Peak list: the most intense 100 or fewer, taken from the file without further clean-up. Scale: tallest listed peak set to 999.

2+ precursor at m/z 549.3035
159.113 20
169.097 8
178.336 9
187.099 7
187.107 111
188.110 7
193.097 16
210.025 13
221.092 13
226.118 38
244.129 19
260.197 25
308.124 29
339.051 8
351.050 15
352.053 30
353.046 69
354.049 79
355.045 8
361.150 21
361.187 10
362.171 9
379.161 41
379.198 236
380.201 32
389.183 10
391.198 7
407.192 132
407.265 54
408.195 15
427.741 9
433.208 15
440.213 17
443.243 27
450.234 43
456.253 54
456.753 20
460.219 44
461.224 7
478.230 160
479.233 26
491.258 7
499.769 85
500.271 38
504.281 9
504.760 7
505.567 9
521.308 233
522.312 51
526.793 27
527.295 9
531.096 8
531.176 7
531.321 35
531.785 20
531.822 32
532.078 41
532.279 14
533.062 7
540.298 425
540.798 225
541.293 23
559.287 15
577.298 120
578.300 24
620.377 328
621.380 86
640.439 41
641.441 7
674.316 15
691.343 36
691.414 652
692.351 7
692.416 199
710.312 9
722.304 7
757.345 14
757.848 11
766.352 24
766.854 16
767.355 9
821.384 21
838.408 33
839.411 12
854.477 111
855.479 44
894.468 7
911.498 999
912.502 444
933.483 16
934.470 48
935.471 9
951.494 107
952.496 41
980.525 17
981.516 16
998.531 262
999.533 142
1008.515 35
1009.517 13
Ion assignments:
260.197	y(2) +IK
407.265	y(3) +F
521.308	y(4) +N
620.377	y(5) +V
691.414	y(6) +A
854.477	y(7) +Y
427.741	y(7)^2
911.498	y(8) +G
456.253	y(8)^2
998.531	y(9) +S
499.769	y(9)^2
187.107	b(2) +VS
244.129	b(3) +G
407.192	b(4) +Y
478.230	b(5) +A
577.298	b(6) +V
691.343	b(7) +N
838.408	b(8) +F
951.494	b(9) +I
504.281	y(4)-NH3
894.468	y(8)-NH3
980.525	y(9)-H2O
491.258	y(9)-NH3^2
169.097	b(2)-H2O
226.118	b(3)-H2O
389.183	b(4)-H2O
460.219	b(5)-H2O
559.287	b(6)-H2O
674.316	b(7)-NH3
821.384	b(8)-NH3
933.483	b(9)-H2O
934.470	b(9)-NH3
159.113	a(2)
379.198	a(4)
450.234	a(5)
540.298	precursor-H2O^2
193.097	internal GY-CO
221.092	internal GY
308.124	internal SGY
361.187	internal VNF
379.161	internal SGYA
391.198	internal GYAV
188.110	b(2) 13C
380.201	a(4) 13C
408.195	b(4) 13C
456.753	y(8)^2 13C
461.224	b(5)-H2O 13C
479.233	b(5) 13C
500.271	y(9)^2 13C
522.312	y(4) 13C
540.798	precursor-H2O^2 13C
578.300	b(6) 13C
621.380	y(5) 13C
692.351	b(7) 13C
692.416	y(6) 13C
839.411	b(8) 13C
855.479	y(7) 13C
912.502	y(8) 13C
935.471	b(9)-NH3 13C
952.496	b(9) 13C
999.533	y(9) 13C
Peptide call: VSGYAVNFIK (confidence 99%)
Formula: C52H80N12O14; Theoretical neutral mass: 1096.5917 Da; Mass error: +0.7 ppm; Share of listed intensity explained: 89%; Bond coverage: 9 of 9; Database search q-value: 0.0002; Source protein: Formate acetyltransferase (pflB, Q99WZ7); Position in protein: 722-731; Neutral mass: 1096.592 Da

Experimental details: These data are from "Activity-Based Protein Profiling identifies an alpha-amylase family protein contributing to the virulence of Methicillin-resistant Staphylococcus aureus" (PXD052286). Source organism: Staphylococcus aureus. The proteins were cleaved with trypsin. The instrument was LTQ Orbitrap, and the fragmentation method was CID.